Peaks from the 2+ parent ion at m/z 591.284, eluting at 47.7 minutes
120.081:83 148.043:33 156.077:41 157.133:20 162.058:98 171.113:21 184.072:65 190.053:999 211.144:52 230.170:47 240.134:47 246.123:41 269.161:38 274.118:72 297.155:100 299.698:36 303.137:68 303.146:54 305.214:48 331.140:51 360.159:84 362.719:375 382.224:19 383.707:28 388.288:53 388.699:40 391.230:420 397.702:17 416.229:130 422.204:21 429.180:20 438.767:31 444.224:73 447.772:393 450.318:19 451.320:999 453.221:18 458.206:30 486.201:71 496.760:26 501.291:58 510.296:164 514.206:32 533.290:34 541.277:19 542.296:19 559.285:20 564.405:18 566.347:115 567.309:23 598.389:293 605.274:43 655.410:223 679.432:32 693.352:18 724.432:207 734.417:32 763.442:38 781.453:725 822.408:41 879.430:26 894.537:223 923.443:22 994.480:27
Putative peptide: (+42.01)-M(+15.99)LGS(+79.97)GFK(+304.21)
ID confidence: 0.99
PTMs: acetylation on the N-terminus, oxidation on M1, phosphorylation on S4 and a TMTpro tag on K7 | Molecular formula: C43[13C]7H82N9[15N]2O17PS | Theoretical neutral mass: 1180.5524 Da | Matched intensity: 75% | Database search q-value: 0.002 | Species: Homo sapiens | Residues the ladder does not order: none
What each peak is:
120.081 83 immonium F
148.043 33 unassigned
156.077 41 unassigned
157.133 20 unassigned
162.058 98 a(1)
171.113 21 int. LG
184.072 65 unassigned
190.053 999 b(1)
211.144 52 unassigned
230.170 47 unassigned
240.134 47 unassigned
246.123 41 unassigned
269.161 38 unassigned
274.118 72 unassigned
297.155 100 unassigned
299.698 36 unassigned
303.137 68 b(2)
303.146 54 unassigned
305.214 48 cleaved tag
331.140 51 unassigned
360.159 84 b(3)
362.719 375 y(4)-H3PO4 2+
382.224 19 unassigned
383.707 28 unassigned
388.288 53 unassigned
388.699 40 unassigned
391.230 420 y(5)-H3PO4 2+
397.702 17 unassigned
416.229 130 unassigned
422.204 21 unassigned
429.180 20 b(4)-H3PO4
438.767 31 unassigned
444.224 73 unassigned
447.772 393 y(6)-H3PO4 2+
450.318 19 unassigned
451.320 999 y(1)
453.221 18 unassigned
458.206 30 unassigned
486.201 71 b(5)-H3PO4
496.760 26 y(6) 2+
501.291 58 unassigned
510.296 164 unassigned
514.206 32 unassigned
533.290 34 unassigned
541.277 19 unassigned
542.296 19 p-H3PO4 2+
559.285 20 p-CH4SO 2+
564.405 18 unassigned
566.347 115 unassigned
567.309 23 unassigned
598.389 293 y(2)
605.274 43 unassigned
655.410 223 y(3)
679.432 32 unassigned
693.352 18 unassigned
724.432 207 y(4)-H3PO4
734.417 32 unassigned
763.442 38 unassigned
781.453 725 y(5)-H3PO4
822.408 41 y(4)
879.430 26 y(5)
894.537 223 y(6)-H3PO4
923.443 22 unassigned
994.480 27 unassigned

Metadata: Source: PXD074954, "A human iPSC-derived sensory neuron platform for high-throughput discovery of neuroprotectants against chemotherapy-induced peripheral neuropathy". The sample was obtained from Homo sapiens. Conditions of this sample: run type: fraction series; extract: Fe-NTA phosphopeptide enrichment; fraction: 22. Proteolysis: trypsin. Spectra from Orbitrap Ascend, fragmentation method HCD.